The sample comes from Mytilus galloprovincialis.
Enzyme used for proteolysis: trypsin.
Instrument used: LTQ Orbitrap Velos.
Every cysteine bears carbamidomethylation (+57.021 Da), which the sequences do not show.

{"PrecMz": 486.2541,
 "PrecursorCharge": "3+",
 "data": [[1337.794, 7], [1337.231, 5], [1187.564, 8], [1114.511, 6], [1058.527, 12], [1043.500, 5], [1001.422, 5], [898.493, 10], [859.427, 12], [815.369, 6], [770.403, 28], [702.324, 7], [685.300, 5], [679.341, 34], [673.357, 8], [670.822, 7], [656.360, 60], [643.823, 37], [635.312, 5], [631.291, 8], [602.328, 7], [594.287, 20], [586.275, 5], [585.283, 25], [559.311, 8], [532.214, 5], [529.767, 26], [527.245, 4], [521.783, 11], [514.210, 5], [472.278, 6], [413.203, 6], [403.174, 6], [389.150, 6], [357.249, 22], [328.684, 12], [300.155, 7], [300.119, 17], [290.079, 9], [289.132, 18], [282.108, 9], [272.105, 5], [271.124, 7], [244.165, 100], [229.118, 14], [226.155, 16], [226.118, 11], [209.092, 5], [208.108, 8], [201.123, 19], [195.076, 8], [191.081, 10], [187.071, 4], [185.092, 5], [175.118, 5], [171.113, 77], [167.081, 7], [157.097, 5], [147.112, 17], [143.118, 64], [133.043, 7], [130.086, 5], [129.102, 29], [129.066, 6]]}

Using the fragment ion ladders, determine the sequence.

Precursor neutral mass is 1455.740 Da (m/z 486.2541, charge state 3+).

y ladder (C-terminus first), start = water + proton (19.018):
y1 147.112: +128.094 = K
y2 244.165: +97.053 = P
y3 357.249: +113.084 = L/I
y4 472.278: +115.029 = D
y5 559.311: +87.033 = S
y6 656.360: +97.049 = P
y7 770.403: +114.043 = N
y8 898.493: +128.090 = K
y9 1058.527: +160.034 = C(+57.02)
y10 1187.564: +129.037 = E
Difference between MH+ and the last y ion: 269.18 = a mass that would fit L/I + R

Partial sequence: [269.18 Da]ECKNPSDLPK. Read L as L or I.

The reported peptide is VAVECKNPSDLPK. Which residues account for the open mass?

269.18 Da is VAV, whose residues add up to 269.174.
The whole peptide comes to 1455.739 Da, against 1455.740 measured.

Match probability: 99%
Marked peaks: 147.112: y1, 244.165: y2, 357.249: y3, 472.278: y4, 559.311: y5, 656.360: y6, 328.684: y6++, 770.403: y7, 898.493: y8, 1058.527: y9, 529.767: y9++, 1187.564: y10, 594.287: y10++, 643.823: y11++, 679.341: y12++, 171.113: b2, 129.102: y1-H2O, 130.086: y1-NH3, 226.155: y2-H2O, 585.283: y10-H2O++, 635.312: y11-NH3++, 670.822: y12-NH3++, 143.118: a2, 157.097: int PS-CO, 167.081: int PS-H2O, 185.092: int PS, 201.123: int VE-CO, 229.118: int VE, 282.108: int PSD-H2O, 289.132: int CK, 290.079: int EC, 300.119: int PSD, 300.155: int AVE, 389.150: int VEC, 403.174: int CKN, 413.203: int PSDL, 532.214: int ECKN, 133.043: Imm-C(cam)